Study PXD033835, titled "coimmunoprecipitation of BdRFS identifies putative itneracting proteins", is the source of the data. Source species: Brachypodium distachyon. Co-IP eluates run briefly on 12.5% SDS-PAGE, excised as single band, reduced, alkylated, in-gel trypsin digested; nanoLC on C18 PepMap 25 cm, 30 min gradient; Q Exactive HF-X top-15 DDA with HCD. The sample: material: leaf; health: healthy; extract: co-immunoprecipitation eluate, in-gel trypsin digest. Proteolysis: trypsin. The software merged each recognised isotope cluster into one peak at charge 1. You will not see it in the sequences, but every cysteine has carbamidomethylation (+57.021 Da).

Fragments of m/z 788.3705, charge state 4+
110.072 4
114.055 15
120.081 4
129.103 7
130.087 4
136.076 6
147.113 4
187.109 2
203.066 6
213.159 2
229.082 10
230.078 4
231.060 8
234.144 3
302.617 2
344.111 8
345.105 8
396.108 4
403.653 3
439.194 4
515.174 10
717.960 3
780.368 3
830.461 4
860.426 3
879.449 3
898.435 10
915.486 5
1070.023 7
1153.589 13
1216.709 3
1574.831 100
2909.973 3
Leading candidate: (+42.01)-ADDNGGGGDLVVEDVRAEADTHPREEGLSK, 90%
Chemical formula: C128H204N40O53
Bonds covered: 10 of 29
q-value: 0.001
Neutral mass: 3149.453 Da
Order not fixed by the main ion series: G7-D20, T21-H22, P23-L28
Identified fragments: 114.055 = b(1); 1153.589 = y(10); 229.082 = b(2); 515.174 = b(5); 898.435 = y(26)^3+; 345.105 = internal DDN; 344.111 = b(3); 129.103 = y(1)-H2O; 915.486 = y(8); 147.113 = y(1); 230.078 = internal GGD; 130.087 = y(1)-NH3; 110.072 = Imm-H; 860.426 = y(24)^3+; 234.144 = y(2); 879.449 = y(25)^3+